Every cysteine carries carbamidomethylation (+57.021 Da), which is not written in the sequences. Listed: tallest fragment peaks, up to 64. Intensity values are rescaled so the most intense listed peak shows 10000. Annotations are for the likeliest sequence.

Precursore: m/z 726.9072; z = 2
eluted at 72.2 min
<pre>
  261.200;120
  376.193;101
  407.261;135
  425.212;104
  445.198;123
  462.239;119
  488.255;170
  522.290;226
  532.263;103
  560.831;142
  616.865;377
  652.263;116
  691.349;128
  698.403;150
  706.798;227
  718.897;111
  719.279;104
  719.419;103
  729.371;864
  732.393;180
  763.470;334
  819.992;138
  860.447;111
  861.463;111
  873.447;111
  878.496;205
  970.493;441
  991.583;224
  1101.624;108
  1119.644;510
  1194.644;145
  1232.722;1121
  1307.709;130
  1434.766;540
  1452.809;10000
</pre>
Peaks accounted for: 1452.809 [parent]; 1232.722 [y10]; 1119.644 [y9]; 616.865 [y10++]; 763.470 [y6]; 522.290 [y4]; 991.583 [y8]; 878.496 [y7]; 698.403 [y11++]; 407.261 [y3]; 462.239 [b4]; 861.463 [y7-NH3]; 1101.624 [y9-H2O]
Proposed peptide: GYLQIDKLDFIK
Assignment confidence: 0.99
PTMs: none | Precursor mass error: -1.8 ppm | Bond coverage: 8 of 11 | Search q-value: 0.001 | Protein: Porin (SAMN05444388_101124, A0A1M5FVJ1) | Position in protein: 142-153 | Taxon: Flavobacterium johnsoniae

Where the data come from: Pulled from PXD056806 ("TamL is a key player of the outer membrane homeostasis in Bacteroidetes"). In terms of species, the sample is from Flavobacterium johnsoniae. Sample conditions: medium: CYE medium. enzyme=trypsin. Spectra were acquired on timsTOF Pro.